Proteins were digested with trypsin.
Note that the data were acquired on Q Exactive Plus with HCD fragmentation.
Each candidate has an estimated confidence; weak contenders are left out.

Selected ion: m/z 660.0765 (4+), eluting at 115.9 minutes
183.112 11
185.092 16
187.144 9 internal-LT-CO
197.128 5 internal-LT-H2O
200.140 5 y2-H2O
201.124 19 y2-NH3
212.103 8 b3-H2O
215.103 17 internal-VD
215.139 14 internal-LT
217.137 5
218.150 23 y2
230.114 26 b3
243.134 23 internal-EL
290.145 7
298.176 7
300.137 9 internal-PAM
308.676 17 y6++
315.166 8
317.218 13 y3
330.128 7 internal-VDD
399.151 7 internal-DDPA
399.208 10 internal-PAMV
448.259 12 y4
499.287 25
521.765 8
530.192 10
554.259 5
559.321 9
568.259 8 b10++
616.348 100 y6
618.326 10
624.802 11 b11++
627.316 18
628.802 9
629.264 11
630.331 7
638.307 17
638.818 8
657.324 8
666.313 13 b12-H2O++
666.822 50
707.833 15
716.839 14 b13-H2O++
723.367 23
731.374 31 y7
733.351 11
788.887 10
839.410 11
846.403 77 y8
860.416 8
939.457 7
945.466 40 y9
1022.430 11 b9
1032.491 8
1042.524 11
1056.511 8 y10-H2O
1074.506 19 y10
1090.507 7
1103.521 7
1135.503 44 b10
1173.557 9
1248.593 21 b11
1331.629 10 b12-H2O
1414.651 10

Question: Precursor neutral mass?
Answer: 2636.277 Da, which is the difference m/z − 1.00728 multiplied by 4.

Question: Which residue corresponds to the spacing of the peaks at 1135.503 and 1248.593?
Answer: The gap is 113.090, which matches leucine or isoleucine (L/I), residue mass 113.084.

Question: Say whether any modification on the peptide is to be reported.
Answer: No, none.

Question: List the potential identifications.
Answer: SAAYDFTHELLTTLEVDDPAMVAK 0.99

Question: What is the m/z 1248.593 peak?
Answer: The ion b11 accounts for m/z 1248.593: the first 11 residues (SAAYDFTHELL), charge 1+.

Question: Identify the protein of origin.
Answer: HTH-type transcriptional regulator YjdC (yjdC, P0ACU7), residues 123 to 146.

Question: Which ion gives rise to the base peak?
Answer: The peak at m/z 616.348 is assigned to y6, which represents the last 6 residues (PAMVAK), charge 1+.

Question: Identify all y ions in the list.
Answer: y2, y3, y4, y6, y7, y8, y9 and y10.